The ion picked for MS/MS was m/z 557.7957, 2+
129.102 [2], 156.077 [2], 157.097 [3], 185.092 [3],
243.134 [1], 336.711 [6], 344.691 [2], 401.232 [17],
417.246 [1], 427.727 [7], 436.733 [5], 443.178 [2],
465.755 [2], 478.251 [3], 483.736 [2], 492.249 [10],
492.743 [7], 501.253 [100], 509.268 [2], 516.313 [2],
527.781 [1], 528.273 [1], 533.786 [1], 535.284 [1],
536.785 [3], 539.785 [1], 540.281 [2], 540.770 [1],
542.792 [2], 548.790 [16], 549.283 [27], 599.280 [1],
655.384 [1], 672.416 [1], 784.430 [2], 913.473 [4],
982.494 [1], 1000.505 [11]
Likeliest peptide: PSEERVREI 0.99
Modified residues: none | Error: -0.9 ppm | Explained intensity: 48% | Bond coverage: 8 of 8 | Neutral mass: 1113.577 Da
Ions assigned:
129.102 [2] "none", 156.077 [2] "none", 157.097 [3] "a2", 185.092 [3] "b2",
243.134 [1] "y2-H2O", 336.711 [6] "y5²⁺", 344.691 [2] "none", 401.232 [17] "y6²⁺",
417.246 [1] "y3", 427.727 [7] "b7²⁺", 436.733 [5] "none", 443.178 [2] "b4",
465.755 [2] "y7²⁺", 478.251 [3] "none", 483.736 [2] "b8-NH3²⁺", 492.249 [10] "b8²⁺",
492.743 [7] "none", 501.253 [100] "none", 509.268 [2] "y8²⁺", 516.313 [2] "y4",
527.781 [1] "none", 528.273 [1] "none", 533.786 [1] "none", 535.284 [1] "none",
536.785 [3] "none", 539.785 [1] "none", 540.281 [2] "none", 540.770 [1] "none",
542.792 [2] "none", 548.790 [16] "precursor-H2O²⁺", 549.283 [27] "precursor-NH3²⁺", 599.280 [1] "b5",
655.384 [1] "y5-NH3", 672.416 [1] "y5", 784.430 [2] "y6-NH3", 913.473 [4] "y7-NH3",
982.494 [1] "none", 1000.505 [11] "y8-NH3"

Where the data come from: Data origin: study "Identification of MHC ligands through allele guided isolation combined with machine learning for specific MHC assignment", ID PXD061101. Taxon: Homo sapiens. W6/32 immunoprecipitation of MHC class I from CHAPS lysates, TFA elution, split onto C18 Sep-Pak with 5/20/35/50% ACN or sequential elution, C18 desalting; nanoLC (EASY-nLC 1200, C18-AQ, 44 min) on Orbitrap Exploris 480 / Q Exactive, DDA. Experimental condition: strain: LP-1; material: cell line MHC class I immunopeptides; extract: 50% acetonitrile C18 elution. Was there a digestion step? No, the peptides were measured without protease treatment. Peptide fragmentation: HCD.